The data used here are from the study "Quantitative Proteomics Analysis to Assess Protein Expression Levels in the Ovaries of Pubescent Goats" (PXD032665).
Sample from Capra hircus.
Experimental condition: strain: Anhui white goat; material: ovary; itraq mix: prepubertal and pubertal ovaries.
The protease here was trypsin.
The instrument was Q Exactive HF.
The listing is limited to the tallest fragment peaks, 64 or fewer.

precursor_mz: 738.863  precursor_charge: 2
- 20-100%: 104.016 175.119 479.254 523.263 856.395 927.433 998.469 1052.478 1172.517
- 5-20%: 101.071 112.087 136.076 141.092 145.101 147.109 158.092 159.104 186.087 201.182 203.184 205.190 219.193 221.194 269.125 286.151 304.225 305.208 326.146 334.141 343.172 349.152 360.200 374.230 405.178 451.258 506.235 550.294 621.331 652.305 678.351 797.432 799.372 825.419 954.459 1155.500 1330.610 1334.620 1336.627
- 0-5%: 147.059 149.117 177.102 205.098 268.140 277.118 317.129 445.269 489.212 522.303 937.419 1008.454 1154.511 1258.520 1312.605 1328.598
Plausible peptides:
1. [iTRAQ8plex]-C[Propionamide]AAGFEYGQR [0.90]
Formula: C57[13C]7H97N18[15N]O19S; Theoretical neutral mass: 1475.7134 Da; Share of listed intensity explained: 51%; Bonds covered: 8 of 9; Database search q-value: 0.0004; Taxon: Capra hircus; Stretches of unproven order: G8-Q9
Fragment matches: 175.119 [y1], 523.263 [y4], 998.469 [y9], 479.254 [b1], 927.433 [y8], 856.395 [y7], 136.076 [imm(Y)], 451.258 [a1], 506.235 [y4-NH3], 954.459 [b6], 678.351 [b4], 550.294 [b2], 186.087 [internal-GQ], 158.092 [y1-NH3], 343.172 [y3-NH3], 360.200 [y3], 825.419 [b5], 286.151 [y2-NH3], 621.331 [b3], 112.087 [imm(R-NH3)], 652.305 [y5], 799.372 [y6], 797.432 [a5], 101.071 [imm(Q)], 349.152 [internal-YGQ], 405.178 [internal-AGFE], 334.141 [internal-GFE], 277.118 [internal-FE], 522.303 [a2], 177.102 [internal-GF-CO], 205.098 [internal-GF]